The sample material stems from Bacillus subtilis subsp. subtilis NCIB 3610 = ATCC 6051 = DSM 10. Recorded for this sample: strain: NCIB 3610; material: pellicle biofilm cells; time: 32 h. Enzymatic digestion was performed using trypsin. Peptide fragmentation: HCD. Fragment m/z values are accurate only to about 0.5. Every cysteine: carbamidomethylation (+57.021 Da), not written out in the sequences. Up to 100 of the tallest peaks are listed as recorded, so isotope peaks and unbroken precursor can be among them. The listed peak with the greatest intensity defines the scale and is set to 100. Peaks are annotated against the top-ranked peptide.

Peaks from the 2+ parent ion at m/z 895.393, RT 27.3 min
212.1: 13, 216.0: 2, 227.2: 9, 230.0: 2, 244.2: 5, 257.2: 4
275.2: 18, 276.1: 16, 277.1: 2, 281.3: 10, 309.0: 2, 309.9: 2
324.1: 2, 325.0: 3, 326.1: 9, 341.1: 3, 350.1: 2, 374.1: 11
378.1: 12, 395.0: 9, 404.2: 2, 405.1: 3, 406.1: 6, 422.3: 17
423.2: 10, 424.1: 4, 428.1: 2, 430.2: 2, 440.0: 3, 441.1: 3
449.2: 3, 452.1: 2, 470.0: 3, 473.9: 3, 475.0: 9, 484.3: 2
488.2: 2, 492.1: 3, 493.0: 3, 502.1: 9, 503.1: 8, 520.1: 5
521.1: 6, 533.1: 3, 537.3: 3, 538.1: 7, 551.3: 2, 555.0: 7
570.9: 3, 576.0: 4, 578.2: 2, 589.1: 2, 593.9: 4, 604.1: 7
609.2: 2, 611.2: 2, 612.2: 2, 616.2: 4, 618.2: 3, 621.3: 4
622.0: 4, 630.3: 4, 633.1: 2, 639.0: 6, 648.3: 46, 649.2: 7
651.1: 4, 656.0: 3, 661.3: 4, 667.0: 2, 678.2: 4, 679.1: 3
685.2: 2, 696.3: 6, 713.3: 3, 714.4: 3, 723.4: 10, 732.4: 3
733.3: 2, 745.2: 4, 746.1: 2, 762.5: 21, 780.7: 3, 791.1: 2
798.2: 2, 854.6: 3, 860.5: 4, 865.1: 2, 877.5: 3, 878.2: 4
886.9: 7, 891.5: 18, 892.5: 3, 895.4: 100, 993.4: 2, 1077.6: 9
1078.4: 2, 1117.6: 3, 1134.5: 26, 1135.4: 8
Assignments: y2 = 275.2; y3 = 422.3; y4 = 551.3; y5 = 648.3; y6 = 762.5; y7 = 891.5; y8 = 1077.6; y9 = 1134.5; b3 = 212.1; b4 = 326.1; b6 = 555.0; b8 = 713.3; y2-H2O = 257.2; y9-NH3 = 1117.6; b4-NH3 = 309.0; b6-H2O = 537.3; b6-NH3 = 538.1; b8-NH3 = 696.3; y5 iso1 = 649.2; y7 iso1 = 892.5; y8 iso1 = 1078.4; y9 iso1 = 1135.4
Top hit: D[-18.0106]GGNNDTGWENPEFKK (confidence 80%) / DGGNND[-18.0106]TGWENPEFKK (confidence 5%)
Neutral mass: 1788.771 Da